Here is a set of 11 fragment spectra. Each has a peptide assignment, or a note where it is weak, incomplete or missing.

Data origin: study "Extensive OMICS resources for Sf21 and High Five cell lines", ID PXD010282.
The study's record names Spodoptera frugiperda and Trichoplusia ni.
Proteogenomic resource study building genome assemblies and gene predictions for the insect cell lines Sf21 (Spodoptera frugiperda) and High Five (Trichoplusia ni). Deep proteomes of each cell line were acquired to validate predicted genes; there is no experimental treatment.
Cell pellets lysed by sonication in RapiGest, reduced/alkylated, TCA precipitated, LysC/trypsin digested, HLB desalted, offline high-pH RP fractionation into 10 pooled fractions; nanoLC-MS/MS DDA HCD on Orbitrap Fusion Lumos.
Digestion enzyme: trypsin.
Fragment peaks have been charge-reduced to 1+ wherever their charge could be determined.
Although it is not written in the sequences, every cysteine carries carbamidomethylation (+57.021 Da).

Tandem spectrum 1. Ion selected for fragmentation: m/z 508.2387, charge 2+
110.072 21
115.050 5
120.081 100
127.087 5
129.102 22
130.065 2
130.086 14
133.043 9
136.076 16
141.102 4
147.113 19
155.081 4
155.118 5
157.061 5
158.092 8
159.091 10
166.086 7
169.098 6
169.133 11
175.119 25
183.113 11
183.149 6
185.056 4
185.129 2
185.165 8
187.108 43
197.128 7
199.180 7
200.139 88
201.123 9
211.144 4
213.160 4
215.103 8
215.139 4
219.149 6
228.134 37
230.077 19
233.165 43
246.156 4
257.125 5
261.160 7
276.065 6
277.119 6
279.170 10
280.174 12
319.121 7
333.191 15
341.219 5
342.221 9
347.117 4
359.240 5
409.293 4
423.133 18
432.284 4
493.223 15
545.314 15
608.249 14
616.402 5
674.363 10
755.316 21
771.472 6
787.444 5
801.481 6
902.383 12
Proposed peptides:
  IFFDCWK	99%
Modified residues: only the fixed ones; Mass error: -0.5 ppm; Intensity explained: 38%; Measured neutral mass: 1014.463 Da; Residues the ladder does not order: none
What each peak is:
| m/z | ion |
|---|---|
| 120.081 | immonium F |
| 233.165 | a2+ |
| 129.102 | y1-H2O+ |
| 755.316 | y5+ |
| 147.113 | y1+ |
| 423.133 | int FDC |
| 493.223 | y3+ |
| 333.191 | y2+ |
| 608.249 | y4+ |
| 130.086 | y1-NH3+ |
| 902.383 | y6+ |
| 159.091 | immonium W |
| 133.043 | immonium C(cam) |
| 261.160 | b2+ |

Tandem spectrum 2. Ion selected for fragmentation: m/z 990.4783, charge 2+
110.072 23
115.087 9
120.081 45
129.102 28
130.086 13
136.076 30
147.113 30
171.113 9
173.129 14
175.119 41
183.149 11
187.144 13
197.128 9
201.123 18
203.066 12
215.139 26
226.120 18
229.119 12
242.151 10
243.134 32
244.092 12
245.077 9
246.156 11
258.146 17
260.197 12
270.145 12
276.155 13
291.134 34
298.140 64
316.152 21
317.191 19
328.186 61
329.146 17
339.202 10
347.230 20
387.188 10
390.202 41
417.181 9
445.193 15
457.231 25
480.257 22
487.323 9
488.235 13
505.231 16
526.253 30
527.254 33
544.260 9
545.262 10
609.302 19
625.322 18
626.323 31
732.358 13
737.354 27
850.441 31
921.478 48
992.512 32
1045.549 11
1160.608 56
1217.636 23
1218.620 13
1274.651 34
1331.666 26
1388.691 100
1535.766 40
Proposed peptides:
  DSLEFGGGGPAAALQEYAAR	99%
Modified residues: none; Mass error: +1.8 ppm; Intensity explained: 59%; Measured neutral mass: 1978.942 Da; Residues the ladder does not order: D1-S2, P10-A11
What each peak is:
| m/z | ion |
|---|---|
| 1388.691 | y15+ |
| 298.140 | b3-H2O+ |
| 1160.608 | y11+ |
| 921.478 | y8+ |
| 120.081 | immonium F |
| 390.202 | int LEF |
| 175.119 | y1+ |
| 1535.766 | y16+ |
| 1274.651 | y13+ |
| 243.134 | int LE |
| 992.512 | y9+ |
| 850.441 | y7+ |
| 136.076 | immonium Y |
| 737.354 | y6+ |
| 1331.666 | y14+ |
| 215.139 | int LE-CO |
| 1217.636 | y12+ |
| 480.257 | y4+ |
| 316.152 | b3+ |
| 609.302 | y5+ |
| 317.191 | y3+ |
| 226.120 | int GPA |
| 201.123 | int SL |
| 445.193 | b4+ |
| 173.129 | int SL-CO |
| 203.066 | b2+ |
| 246.156 | y2+ |
| 1045.549 | y10-H2O+ |
| 242.151 | int LQ |

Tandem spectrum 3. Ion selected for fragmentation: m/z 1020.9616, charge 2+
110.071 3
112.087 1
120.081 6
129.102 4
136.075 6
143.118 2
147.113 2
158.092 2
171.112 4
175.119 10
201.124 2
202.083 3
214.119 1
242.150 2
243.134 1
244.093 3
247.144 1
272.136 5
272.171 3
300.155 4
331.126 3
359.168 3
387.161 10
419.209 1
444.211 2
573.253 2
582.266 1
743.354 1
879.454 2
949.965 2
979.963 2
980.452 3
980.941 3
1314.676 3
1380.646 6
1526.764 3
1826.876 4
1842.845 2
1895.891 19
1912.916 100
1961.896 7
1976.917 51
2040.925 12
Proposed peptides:
  RDDM[Oxidation]ESLGYVLM[Oxidation]YFNR	60%
Measured neutral mass: 2039.909 Da
What each peak is:
| m/z | ion |
|---|---|
| 2040.925 | precursor+ |
| 175.119 | y1+ |
| 387.161 | b3+ |
| 136.075 | immonium Y |
| 120.081 | immonium F |
| 272.136 | b2+ |
| 1314.676 | y11-CH4SO+ |
| 359.168 | a3+ |
| 158.092 | y1-NH3+ |
| 419.209 | y3-NH3+ |
| 582.266 | y4-NH3+ |
| 112.087 | immonium R-NH3 |

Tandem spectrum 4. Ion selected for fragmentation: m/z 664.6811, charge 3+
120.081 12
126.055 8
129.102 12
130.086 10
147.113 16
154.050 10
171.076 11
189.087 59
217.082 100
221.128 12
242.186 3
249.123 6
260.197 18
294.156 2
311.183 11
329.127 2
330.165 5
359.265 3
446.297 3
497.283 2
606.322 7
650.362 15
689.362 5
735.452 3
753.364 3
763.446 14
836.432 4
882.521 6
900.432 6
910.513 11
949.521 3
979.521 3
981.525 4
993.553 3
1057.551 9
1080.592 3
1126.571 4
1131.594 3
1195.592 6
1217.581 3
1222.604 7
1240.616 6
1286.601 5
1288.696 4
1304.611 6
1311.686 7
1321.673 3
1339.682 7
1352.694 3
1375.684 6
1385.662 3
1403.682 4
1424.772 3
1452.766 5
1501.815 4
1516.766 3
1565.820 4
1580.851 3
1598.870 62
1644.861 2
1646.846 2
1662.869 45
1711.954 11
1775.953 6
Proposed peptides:
  SELPGRPLELFM[Oxidation]CSVLK	99%
Modified residues: oxidation on M12; Mass error: -0.3 ppm; Intensity explained: 70%; Measured neutral mass: 1991.021 Da; Residues the ladder does not order: S1-E2, G5-R6, P7-E9
What each peak is:
| m/z | ion |
|---|---|
| 217.082 | b2+ |
| 1598.870 | y14-CH4SO+ |
| 189.087 | a2+ |
| 1662.869 | y14+ |
| 260.197 | y2+ |
| 147.113 | y1+ |
| 650.362 | int PGRPLE |
| 120.081 | immonium F |
| 129.102 | y1-H2O+ |
| 311.183 | int PGR |
| 1711.954 | y15-CH4SO+ |
| 130.086 | y1-NH3+ |
| 606.322 | y5+ |
| 1775.953 | y15+ |
| 900.432 | y7+ |
| 689.362 | y6-CH4SO+ |
| 330.165 | b3+ |
| 836.432 | y7-CH4SO+ |
| 1288.696 | y11-CH4SO+ |
| 1565.820 | y13+ |
| 1501.815 | y13-CH4SO+ |
| 753.364 | y6+ |
| 446.297 | y4+ |
| 242.186 | y2-H2O+ |
| 1352.694 | y11+ |
| 979.521 | b9+ |
| 359.265 | y3+ |
| 949.521 | y8-CH4SO+ |
| 1644.861 | y14-H2O+ |

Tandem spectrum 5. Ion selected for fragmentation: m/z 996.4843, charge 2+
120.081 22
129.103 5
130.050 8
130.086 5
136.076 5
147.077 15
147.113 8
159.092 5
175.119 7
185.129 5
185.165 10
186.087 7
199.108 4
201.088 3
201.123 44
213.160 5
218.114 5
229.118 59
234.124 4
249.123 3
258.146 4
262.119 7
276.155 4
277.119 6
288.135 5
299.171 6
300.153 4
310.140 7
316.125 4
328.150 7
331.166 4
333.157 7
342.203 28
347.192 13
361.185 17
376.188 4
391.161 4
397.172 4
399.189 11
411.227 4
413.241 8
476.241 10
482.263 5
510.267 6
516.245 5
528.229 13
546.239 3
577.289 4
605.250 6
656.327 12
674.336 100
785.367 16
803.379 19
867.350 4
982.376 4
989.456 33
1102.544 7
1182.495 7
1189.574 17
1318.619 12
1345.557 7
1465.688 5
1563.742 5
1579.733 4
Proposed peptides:
  DLIANFESIWEPTEAEK	99%
Modified residues: none; Mass error: +0.8 ppm; Intensity explained: 76%; Measured neutral mass: 1990.954 Da; Residues the ladder does not order: D1-L2, F6-S8
What each peak is:
| m/z | ion |
|---|---|
| 674.336 | y6+ |
| 229.118 | b2+ |
| 201.123 | a2+ |
| 989.456 | y8+ |
| 342.203 | b3+ |
| 120.081 | immonium F |
| 1189.574 | b10+ |
| 785.367 | y7-H2O+ |
| 528.229 | int PTEAE |
| 347.192 | y3+ |
| 1318.619 | b11+ |
| 656.327 | y6-H2O+ |
| 399.189 | int PTEA |
| 476.241 | y4+ |
| 147.113 | y1+ |
| 413.241 | b4+ |
| 186.087 | int AN |
| 1102.544 | y9+ |
| 328.150 | int EPT |
| 310.140 | int EPT-H2O |
| 262.119 | int NF |
| 333.157 | int ANF |
| 299.171 | int IAN |
| 277.119 | int FE |
| 130.086 | y1-NH3+ |
| 185.129 | int IA |
| 1465.688 | y12+ |
| 129.103 | y1-H2O+ |
| 159.092 | immonium W |
| 516.245 | int ESIW |
| 199.108 | int PT |
| 258.146 | y2-H2O+ |
| 234.124 | int NF-CO |
| 1579.733 | y13+ |
| 391.161 | int NFE |
| 276.155 | y2+ |
| 577.289 | y5+ |
| 201.088 | int EA |
| 249.123 | int FE-CO |

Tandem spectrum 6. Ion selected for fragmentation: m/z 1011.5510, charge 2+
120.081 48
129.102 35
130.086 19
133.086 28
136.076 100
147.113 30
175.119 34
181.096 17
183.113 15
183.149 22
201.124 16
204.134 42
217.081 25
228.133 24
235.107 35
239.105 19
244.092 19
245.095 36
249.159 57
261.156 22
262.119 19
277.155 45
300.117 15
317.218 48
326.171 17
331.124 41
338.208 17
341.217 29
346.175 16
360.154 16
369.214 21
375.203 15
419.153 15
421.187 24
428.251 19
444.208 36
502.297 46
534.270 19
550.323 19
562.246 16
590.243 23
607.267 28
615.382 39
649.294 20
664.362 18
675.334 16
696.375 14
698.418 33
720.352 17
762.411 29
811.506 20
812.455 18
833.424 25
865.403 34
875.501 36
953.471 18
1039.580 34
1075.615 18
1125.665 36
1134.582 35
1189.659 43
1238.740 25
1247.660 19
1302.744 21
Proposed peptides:
  IYSENLINTVLM[Oxidation]LGQLGK	99%
Modified residues: oxidation on M12; Mass error: +0.4 ppm; Intensity explained: 53%; Measured neutral mass: 2021.087 Da; Residues the ladder does not order: I1-Y2, S3-N5, T9-V10, G14-Q15
What each peak is:
| m/z | ion |
|---|---|
| 136.076 | immonium Y |
| 249.159 | a2+ |
| 317.218 | y3+ |
| 502.297 | y5+ |
| 277.155 | b2+ |
| 1189.659 | y11+ |
| 204.134 | y2+ |
| 331.124 | int SEN |
| 615.382 | y6+ |
| 1125.665 | y11-CH4SO+ |
| 444.208 | int SENL |
| 875.501 | y8+ |
| 129.102 | y1-H2O+ |
| 698.418 | y7-CH4SO+ |
| 147.113 | y1+ |
| 341.217 | int NLI |
| 762.411 | y7+ |
| 607.267 | b5+ |
| 1238.740 | y12-CH4SO+ |
| 590.243 | b5-NH3+ |
| 1302.744 | y12+ |
| 811.506 | y8-CH4SO+ |
| 428.251 | y4-NH3+ |
| 130.086 | y1-NH3+ |
| 1075.615 | y10+ |
| 720.352 | b6+ |
| 346.175 | b3-H2O+ |

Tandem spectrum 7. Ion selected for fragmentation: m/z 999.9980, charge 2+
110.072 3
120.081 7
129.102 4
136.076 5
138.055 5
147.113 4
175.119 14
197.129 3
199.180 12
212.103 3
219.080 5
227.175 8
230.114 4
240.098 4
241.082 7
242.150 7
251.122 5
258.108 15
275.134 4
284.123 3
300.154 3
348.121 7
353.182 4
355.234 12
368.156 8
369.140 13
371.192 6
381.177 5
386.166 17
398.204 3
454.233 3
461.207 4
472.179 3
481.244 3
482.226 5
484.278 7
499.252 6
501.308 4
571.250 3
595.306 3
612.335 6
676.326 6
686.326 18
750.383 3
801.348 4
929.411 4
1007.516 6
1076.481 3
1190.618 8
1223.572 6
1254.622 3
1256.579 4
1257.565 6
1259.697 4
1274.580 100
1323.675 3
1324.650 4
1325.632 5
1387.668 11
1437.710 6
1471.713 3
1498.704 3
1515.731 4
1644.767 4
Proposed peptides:
  LIQEQIPTFQDNFSYR	99%
Modified residues: none; Mass error: -1.6 ppm; Intensity explained: 66%; Measured neutral mass: 1997.981 Da; Residues the ladder does not order: P7-T8, N12-Y15
What each peak is:
| m/z | ion |
|---|---|
| 1274.580 | y10+ |
| 686.326 | y5+ |
| 386.166 | int QEQ |
| 258.108 | int QE |
| 175.119 | y1+ |
| 355.234 | b3+ |
| 199.180 | a2+ |
| 1387.668 | y11+ |
| 227.175 | b2+ |
| 368.156 | int QEQ-H2O |
| 242.150 | int IQ |
| 484.278 | b4+ |
| 120.081 | immonium F |
| 612.335 | b5+ |
| 499.252 | int IQEQ |
| 371.192 | int IQE |
| 1257.565 | y10-NH3+ |
| 136.076 | immonium Y |
| 929.411 | y7+ |
| 801.348 | y6+ |
| 1644.767 | y13+ |
| 240.098 | int QE-H2O |
| 1515.731 | y12+ |
| 353.182 | int IQE-H2O |
| 1256.579 | y10-H2O+ |
| 230.114 | int QE-CO |
| 595.306 | b5-NH3+ |
| 1498.704 | y12-NH3+ |
| 1076.481 | y8+ |

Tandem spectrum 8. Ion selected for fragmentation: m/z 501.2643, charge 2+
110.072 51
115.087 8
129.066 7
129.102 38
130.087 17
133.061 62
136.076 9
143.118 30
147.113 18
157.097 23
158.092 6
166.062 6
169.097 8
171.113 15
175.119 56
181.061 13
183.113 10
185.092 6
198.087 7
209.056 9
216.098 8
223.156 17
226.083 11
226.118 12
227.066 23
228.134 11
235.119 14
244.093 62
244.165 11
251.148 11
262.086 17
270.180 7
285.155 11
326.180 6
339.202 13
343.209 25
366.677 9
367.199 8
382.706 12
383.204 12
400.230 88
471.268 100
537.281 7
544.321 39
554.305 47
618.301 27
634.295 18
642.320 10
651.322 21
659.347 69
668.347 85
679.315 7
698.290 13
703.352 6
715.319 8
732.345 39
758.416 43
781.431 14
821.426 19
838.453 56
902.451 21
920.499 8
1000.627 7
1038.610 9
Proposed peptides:
  VGLNM[Oxidation]AGPAR	99%
Modified residues: oxidation on M5; Mass error: +1.6 ppm; Intensity explained: 48%; Measured neutral mass: 1000.514 Da; Residues the ladder does not order: P8-A9
What each peak is:
| m/z | ion |
|---|---|
| 471.268 | y5+ |
| 400.230 | y4+ |
| 668.347 | y7-CH4SO+ |
| 838.453 | y9-CH4SO+ |
| 175.119 | y1+ |
| 554.305 | y6-CH4SO+ |
| 732.345 | y7+ |
| 129.102 | a2+ |
| 618.301 | y6+ |
| 343.209 | y3+ |
| 157.097 | b2+ |
| 902.451 | y9+ |
| 781.431 | y8-CH4SO+ |
| 226.118 | int AGP |
| 383.204 | y4-NH3+ |
| 285.155 | int GLN |
| 366.677 | y7++ |
| 367.199 | b4-NH3+ |
| 715.319 | y7-NH3+ |
| 270.180 | b3+ |
| 326.180 | y3-NH3+ |
| 158.092 | y1-NH3+ |

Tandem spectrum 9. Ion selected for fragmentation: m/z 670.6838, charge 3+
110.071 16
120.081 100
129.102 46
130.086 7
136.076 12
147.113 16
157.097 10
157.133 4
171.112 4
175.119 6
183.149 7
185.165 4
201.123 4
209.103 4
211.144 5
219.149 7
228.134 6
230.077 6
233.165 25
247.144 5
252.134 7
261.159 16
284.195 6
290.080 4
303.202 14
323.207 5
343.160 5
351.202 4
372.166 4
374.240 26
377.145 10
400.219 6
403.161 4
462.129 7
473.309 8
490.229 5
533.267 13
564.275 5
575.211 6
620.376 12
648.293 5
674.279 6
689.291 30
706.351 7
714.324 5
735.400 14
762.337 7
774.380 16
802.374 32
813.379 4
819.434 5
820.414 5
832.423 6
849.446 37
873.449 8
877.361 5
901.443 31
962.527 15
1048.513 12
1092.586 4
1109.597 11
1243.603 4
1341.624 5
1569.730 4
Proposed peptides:
  KVGDCEIVFLNDFVAGVK	99%
Modified residues: only the fixed ones; Mass error: +0.2 ppm; Intensity explained: 77%; Measured neutral mass: 2009.030 Da; Residues the ladder does not order: K1-D4, C5-E6, G16-V17
What each peak is:
| m/z | ion |
|---|---|
| 120.081 | immonium F |
| 129.102 | y1-H2O+ |
| 849.446 | y8+ |
| 802.374 | b7+ |
| 901.443 | b8+ |
| 689.291 | b6+ |
| 374.240 | y4+ |
| 233.165 | int FL-CO |
| 147.113 | y1+ |
| 261.159 | int FL |
| 774.380 | a7+ |
| 962.527 | y9+ |
| 735.400 | y7+ |
| 303.202 | y3+ |
| 620.376 | y6+ |
| 1048.513 | b9+ |
| 1109.597 | y10+ |
| 157.097 | int VG |
| 377.145 | int NDF |
| 473.309 | y5+ |
| 873.449 | a8+ |
| 130.086 | y1-NH3+ |
| 219.149 | int VF-CO |
| 462.129 | int GDCE |
| 832.423 | y8-NH3+ |
| 230.077 | int ND |
| 400.219 | b4+ |
| 228.134 | int LN |
| 247.144 | int VF |
| 490.229 | int FLND |
| 211.144 | b2-NH3+ |
| 343.160 | int LND |
| 403.161 | int CEI |
| 171.112 | int VA |
| 290.080 | int CE |

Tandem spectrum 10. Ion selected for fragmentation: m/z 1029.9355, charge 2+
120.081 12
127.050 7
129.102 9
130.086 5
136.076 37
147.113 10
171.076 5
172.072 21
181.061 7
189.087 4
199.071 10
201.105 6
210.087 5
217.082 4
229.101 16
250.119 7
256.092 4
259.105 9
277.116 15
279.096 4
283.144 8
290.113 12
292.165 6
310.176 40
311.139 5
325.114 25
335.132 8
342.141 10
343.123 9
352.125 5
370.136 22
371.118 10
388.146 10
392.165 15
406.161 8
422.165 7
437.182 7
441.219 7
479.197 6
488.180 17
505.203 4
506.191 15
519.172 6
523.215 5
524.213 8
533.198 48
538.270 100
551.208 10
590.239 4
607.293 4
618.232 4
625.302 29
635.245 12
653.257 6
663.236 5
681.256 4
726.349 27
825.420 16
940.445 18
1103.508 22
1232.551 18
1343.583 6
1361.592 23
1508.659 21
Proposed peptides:
  ESGNYFEEYDVTSPMYK	99%
Modified residues: none; Mass error: +0.0 ppm; Intensity explained: 76%; Measured neutral mass: 2057.856 Da; Residues the ladder does not order: E1-S2, G3-N4
What each peak is:
| m/z | ion |
|---|---|
| 538.270 | y4+ |
| 533.198 | b5-H2O+ |
| 310.176 | y2+ |
| 136.076 | immonium Y |
| 625.302 | y5+ |
| 726.349 | y6+ |
| 1361.592 | y11+ |
| 370.136 | b4-H2O+ |
| 1103.508 | y9+ |
| 172.072 | int GN |
| 1508.659 | y12+ |
| 940.445 | y8+ |
| 1232.551 | y10+ |
| 825.420 | y7+ |
| 229.101 | int PM |
| 392.165 | int PMY |
| 120.081 | immonium F |
| 551.208 | b5+ |
| 147.113 | y1+ |
| 371.118 | b4-NH3+ |
| 388.146 | b4+ |
| 199.071 | b2-H2O+ |
| 259.105 | int SGN |
| 129.102 | y1-H2O+ |
| 283.144 | int YF-CO |
| 406.161 | int FEE |
| 441.219 | y3+ |
| 422.165 | int SGNY |
| 292.165 | y2-H2O+ |
| 1343.583 | y11-H2O+ |
| 201.105 | int PM-CO |
| 479.197 | int SPMY |
| 130.086 | y1-NH3+ |
| 311.139 | int YF |
| 523.215 | a5+ |
| 681.256 | b6-NH3+ |
| 217.082 | b2+ |
| 189.087 | a2+ |
| 279.096 | int YD |
| 607.293 | y5-H2O+ |
| 256.092 | b3-H2O+ |

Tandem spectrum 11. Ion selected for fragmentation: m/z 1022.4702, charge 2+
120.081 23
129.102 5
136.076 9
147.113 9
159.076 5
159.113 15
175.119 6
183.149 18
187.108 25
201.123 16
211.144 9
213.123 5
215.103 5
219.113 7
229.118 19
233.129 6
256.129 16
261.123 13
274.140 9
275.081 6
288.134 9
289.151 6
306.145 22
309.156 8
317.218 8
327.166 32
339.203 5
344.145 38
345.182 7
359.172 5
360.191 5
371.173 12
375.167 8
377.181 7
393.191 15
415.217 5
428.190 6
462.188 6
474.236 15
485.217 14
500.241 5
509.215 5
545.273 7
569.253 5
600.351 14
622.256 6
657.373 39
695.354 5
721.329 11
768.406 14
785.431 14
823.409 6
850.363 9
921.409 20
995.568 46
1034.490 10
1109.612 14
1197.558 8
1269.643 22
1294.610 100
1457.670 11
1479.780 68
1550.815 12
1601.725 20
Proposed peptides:
  DLDVGSYPYLAEVNDMSR	99%
Modified residues: none; Mass error: +0.2 ppm; Intensity explained: 32%; Measured neutral mass: 2042.926 Da; Residues the ladder does not order: D1-L2, G5-S6, A11-E12, N14-D15, M16-S17
What each peak is:
| m/z | ion |
|---|---|
| 1294.610 | y11+ |
| 344.145 | b3+ |
| 1601.725 | y14+ |
| 921.409 | y8+ |
| 229.118 | b2+ |
| 201.123 | a2+ |
| 393.191 | y3+ |
| 1457.670 | y12+ |
| 721.329 | y6+ |
| 1034.490 | y9+ |
| 136.076 | immonium Y |
| 1197.558 | y10+ |
| 175.119 | y1+ |
| 622.256 | y5+ |
| 569.253 | b6-H2O+ |